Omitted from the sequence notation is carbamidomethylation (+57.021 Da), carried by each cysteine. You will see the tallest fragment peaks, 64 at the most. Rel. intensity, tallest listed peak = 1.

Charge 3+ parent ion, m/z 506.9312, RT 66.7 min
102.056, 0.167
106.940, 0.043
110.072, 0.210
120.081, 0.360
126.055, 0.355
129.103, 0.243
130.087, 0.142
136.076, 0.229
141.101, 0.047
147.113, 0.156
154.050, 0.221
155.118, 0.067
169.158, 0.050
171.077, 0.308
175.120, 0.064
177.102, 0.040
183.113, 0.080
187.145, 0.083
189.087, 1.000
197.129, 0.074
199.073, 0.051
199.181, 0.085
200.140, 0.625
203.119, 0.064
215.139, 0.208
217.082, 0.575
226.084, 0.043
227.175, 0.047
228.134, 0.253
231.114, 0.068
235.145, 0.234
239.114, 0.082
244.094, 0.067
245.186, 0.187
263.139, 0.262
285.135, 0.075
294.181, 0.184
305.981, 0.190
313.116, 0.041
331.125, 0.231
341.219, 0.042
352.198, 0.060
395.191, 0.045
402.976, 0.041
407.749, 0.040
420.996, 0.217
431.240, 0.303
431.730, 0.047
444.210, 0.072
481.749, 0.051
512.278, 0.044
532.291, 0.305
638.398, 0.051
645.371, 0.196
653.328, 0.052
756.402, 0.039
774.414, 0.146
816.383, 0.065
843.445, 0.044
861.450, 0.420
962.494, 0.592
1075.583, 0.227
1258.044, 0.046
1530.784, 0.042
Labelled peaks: 147.11 y1, 294.18 y2, 431.24 y3, 532.29 y4, 645.37 y5, 774.41 y6, 861.45 y7, 962.49 y8, 481.75 y8²⁺, 1075.58 y9, 217.08 b2, 331.13 b3, 444.21 b4, 129.10 y1-H2O, 130.09 y1-NH3, 756.40 y6-H2O, 199.07 b2-H2O, 313.12 b3-H2O, 189.09 a2, 187.15 internal LT-CO, 197.13 internal LT-H2O, 199.18 internal LL-CO, 200.14 internal NL-CO, 215.14 internal LT, 226.08 internal EN-H2O, 227.18 internal LL, 228.13 internal NL, 239.11 internal TH, 244.09 internal EN, 285.14 internal HF, 341.22 internal NLL, 352.20 internal ITH, 102.06 Imm-E, 110.07 Imm-H, 120.08 Imm-F
Call: SENLLTSEITHFK (0.99)
Mods: none
Error: -0.5 ppm
Matched intensity: 70%
Backbone bonds with an ion: 11 of 12
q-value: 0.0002
From protein: Membrane protein (CD630_19280, Q187N9)
Organism: Clostridioides difficile
Precursor neutral mass: 1517.772 Da

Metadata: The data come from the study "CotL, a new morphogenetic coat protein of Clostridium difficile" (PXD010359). The sample material stems from Clostridioides difficile 630. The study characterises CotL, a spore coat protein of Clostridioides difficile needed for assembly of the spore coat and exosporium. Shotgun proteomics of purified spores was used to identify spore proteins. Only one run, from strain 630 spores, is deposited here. Conditions of this sample: strain: 630; material: spores; extract: total spore proteins, urea 8 M. Peptides were produced with trypsin as the protease. The instrument was Q Exactive HF, and the fragmentation method was HCD.